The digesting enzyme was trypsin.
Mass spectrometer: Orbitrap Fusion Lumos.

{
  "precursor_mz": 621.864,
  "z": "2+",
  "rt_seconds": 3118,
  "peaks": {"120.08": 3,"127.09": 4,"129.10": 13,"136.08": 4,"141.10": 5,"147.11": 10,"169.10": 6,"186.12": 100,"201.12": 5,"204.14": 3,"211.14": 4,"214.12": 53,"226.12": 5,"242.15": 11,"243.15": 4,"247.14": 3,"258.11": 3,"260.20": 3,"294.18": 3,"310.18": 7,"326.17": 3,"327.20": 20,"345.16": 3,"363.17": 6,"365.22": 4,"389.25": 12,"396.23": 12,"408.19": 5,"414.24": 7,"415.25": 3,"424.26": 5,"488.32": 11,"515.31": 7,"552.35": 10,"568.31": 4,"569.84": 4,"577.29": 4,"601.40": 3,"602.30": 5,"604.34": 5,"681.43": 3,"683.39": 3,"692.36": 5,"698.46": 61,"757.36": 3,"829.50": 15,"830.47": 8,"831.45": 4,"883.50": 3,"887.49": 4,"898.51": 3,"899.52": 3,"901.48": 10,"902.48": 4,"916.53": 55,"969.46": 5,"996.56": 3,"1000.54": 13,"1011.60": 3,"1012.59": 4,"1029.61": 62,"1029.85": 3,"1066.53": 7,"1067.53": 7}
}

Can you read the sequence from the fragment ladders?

Precursor m/z 621.864 at 2+ works out to 1241.713 Da neutral mass.

y-ion ladder, read starting at the C-terminus, from H2O plus a proton (19.018):
y1 147.11: +128.09 = K
y3 389.25: +242.14 = a gap consistent with E + L/I, or K + N
y4 488.32: +99.07 = V
y5 601.40: +113.08 = L/I
y6 698.46: +97.06 = P
y7 829.50: +131.04 = M
y8 916.53: +87.03 = S
y9 1029.61: +113.08 = L/I
Step from the last y ion to MH+: 213.11 = a gap consistent with G + R, or N + V

Reading the b ions from the N-terminus, with a proton (1.007) as the start:
b2 214.12: +213.11 = a gap consistent with G + R, or N + V
b3 327.20: +113.08 = L/I
b4 414.24: +87.04 = S

So far the sequence reads (213.11 Da)LSMPLV(242.14 Da)K, with masses in place of the unread parts. Read L as L or I.

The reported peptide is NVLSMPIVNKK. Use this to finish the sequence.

- NV: calculated 213.111, observed 213.11
- NK: calculated 242.138, observed 242.14
The peptide's calculated mass is 1241.717 Da.

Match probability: 99%
Fragment ions:
147.11	y_1
389.25	y_3
488.32	y_4
601.40	y_5
698.46	y_6
829.50	y_7
916.53	y_8
1029.61	y_9
515.31	y_9 2+
214.12	b_2
327.20	b_3
414.24	b_4
129.10	y_1-H2O
681.43	y_6-NH3
898.51	y_8-H2O
1011.60	y_9-H2O
1012.59	y_9-NH3
310.18	b_3-NH3
396.23	b_4-H2O
186.12	a_2
201.12	int. LS
211.14	int. PI
243.15	int. NK
424.26	int. PIVN
552.35	int. PIVNK
899.52	y_8-H2O 13C